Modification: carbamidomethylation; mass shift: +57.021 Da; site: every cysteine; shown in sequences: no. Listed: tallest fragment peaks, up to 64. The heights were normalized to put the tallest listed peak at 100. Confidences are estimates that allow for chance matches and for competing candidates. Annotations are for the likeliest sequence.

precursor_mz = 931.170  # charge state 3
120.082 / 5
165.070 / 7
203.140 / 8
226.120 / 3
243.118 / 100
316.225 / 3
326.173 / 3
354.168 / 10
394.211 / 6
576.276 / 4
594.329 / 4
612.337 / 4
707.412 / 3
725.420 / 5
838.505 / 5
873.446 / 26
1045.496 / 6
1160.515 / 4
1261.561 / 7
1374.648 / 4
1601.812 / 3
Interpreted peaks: 226.12 internal PAG | 326.17 a3 | 354.17 b3 | 576.28 y5 | 873.45 y8 | 1045.50 y10 | 1160.52 y11 | 1261.56 y12 | 1374.65 y13
Suggested sequence: [Gln->pyro-Glu]-QELLPAGSVSLIILLTDGDPTVGETNR - fairly high
Modified residues: cyclisation to pyroglutamate on the N-terminus | Theoretical neutral mass: 2790.4651 Da | Bond coverage: 7 of 26 | Protein's organism: Equus caballus | Precursor neutral mass: 2790.488 Da | Order taken from the database: Q1-L3, L4-L14, G18-D19, P20-V22, G23-R27

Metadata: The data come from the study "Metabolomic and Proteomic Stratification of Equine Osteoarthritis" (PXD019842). Organism(s): Equus caballus. Conditions of this sample: material: synovial fluid; extract: ProteoMiner depleted. Digestion was done with trypsin. MS/MS acquired on Q Exactive.